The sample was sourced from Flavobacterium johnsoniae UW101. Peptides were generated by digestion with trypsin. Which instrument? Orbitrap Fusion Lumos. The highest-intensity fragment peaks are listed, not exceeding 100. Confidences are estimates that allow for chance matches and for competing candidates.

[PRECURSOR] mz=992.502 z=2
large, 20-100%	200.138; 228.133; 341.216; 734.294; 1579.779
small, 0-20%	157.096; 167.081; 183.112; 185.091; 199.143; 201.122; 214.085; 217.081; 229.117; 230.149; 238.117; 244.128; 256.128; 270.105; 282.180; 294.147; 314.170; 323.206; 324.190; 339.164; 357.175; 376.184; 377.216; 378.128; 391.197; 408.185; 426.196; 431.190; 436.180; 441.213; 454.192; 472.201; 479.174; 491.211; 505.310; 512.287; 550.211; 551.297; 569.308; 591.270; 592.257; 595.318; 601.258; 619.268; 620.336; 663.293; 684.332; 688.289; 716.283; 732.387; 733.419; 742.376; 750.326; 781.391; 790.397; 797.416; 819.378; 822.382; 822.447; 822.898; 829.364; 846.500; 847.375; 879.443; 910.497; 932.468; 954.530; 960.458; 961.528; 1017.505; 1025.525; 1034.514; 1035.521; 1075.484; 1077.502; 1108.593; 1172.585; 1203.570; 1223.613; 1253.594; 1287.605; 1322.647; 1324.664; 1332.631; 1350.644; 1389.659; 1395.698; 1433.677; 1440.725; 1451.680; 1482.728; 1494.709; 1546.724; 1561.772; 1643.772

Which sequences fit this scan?
NLIPSATDFDIIDKFM(+15.99)K (confidence 99%)

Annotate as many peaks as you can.
294.15 is y_2 | 441.21 is y_3 | 569.31 is y_4 | 684.33 is y_5 | 797.42 is y_6 | 910.50 is y_7 | 1025.53 is y_8 | 1172.59 is y_9 | 1287.61 is y_10 | 1546.72 is y_13 | 1643.77 is y_14 | 822.38 is y_14^2 | 228.13 is b_2 | 341.22 is b_3 | 230.15 is y_2-64 | 377.22 is y_3-64 | 505.31 is y_4-64 | 551.30 is y_4-18 | 620.34 is y_5-64 | 733.42 is y_6-64 | 846.50 is y_7-64 | 961.53 is y_8-64 | 1108.59 is y_9-64 | 1223.61 is y_10-64 | 1324.66 is y_11-64 | 1395.70 is y_12-64 | 1482.73 is y_13-64 | 1579.78 is y_14-64 | 790.40 is y_14-64^2 | 323.21 is b_3-18 | 324.19 is b_3-17 | 200.14 is a_2 | 157.10 is int(PS-28) | 167.08 is int(PS-18) | 185.09 is int(PS) | 201.12 is int(DI-28) | 217.08 is int(TD) | 229.12 is int(DI) | 238.12 is int(PSA-18) | 244.13 is int(DK) | 256.13 is int(PSA) | 357.18 is int(PSAT) | 376.18 is int(FDI) | 378.13 is int(DFD) | 391.20 is int(DKF) | 472.20 is int(PSATD) | 479.17 is int(TDFD) | 491.21 is int(DFDI) | 619.27 is int(PSATDF)

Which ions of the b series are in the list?
b2 and b3.

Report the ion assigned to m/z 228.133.
mz=228.133; ion=b_2; description=the first 2 residues (NL), charge 1+

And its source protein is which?
Pyridoxal-5'-phosphate-dependent enzyme, beta subunit (Fjoh_2557, A5FGU2), residues 241 to 257.